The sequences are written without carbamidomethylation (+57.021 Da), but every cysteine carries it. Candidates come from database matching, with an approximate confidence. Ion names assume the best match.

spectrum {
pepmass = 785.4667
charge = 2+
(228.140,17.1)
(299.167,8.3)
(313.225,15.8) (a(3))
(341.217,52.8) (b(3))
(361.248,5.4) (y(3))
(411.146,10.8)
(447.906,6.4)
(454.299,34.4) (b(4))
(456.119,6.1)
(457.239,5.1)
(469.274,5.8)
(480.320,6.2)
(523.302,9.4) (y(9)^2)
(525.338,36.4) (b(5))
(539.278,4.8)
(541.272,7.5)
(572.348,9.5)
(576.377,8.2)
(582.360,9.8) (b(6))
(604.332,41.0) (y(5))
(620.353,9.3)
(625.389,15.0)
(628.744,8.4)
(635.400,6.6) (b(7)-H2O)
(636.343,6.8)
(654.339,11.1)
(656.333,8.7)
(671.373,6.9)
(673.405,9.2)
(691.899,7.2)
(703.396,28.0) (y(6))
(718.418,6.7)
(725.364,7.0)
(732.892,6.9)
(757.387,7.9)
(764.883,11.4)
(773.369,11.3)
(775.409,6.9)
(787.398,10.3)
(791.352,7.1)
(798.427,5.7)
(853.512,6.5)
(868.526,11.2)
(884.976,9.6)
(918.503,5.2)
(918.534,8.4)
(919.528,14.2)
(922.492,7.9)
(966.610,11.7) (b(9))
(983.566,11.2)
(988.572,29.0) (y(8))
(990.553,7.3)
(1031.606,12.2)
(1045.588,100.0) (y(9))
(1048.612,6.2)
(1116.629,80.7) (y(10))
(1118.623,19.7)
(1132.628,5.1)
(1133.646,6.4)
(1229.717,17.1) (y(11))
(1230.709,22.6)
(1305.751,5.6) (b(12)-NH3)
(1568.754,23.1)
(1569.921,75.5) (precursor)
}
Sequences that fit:
1. NLLLAGAK[+86.0368]VNELTK (probable)
Elemental formula: C70H124N18O22
Error: +3.2 ppm
Share of listed intensity explained: 56%
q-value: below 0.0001
Source protein: Rabankyrin-5 (Ankfy1, Q810B6)
Organism: Mus musculus
Neutral mass: 1568.919 Da

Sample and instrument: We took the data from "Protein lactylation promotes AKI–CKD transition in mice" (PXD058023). Sample: Mus musculus. Sample details: material: kidney. Protease: trypsin. MS/MS acquired on timsTOF Pro. The software merged each recognised isotope cluster into one peak at charge 1.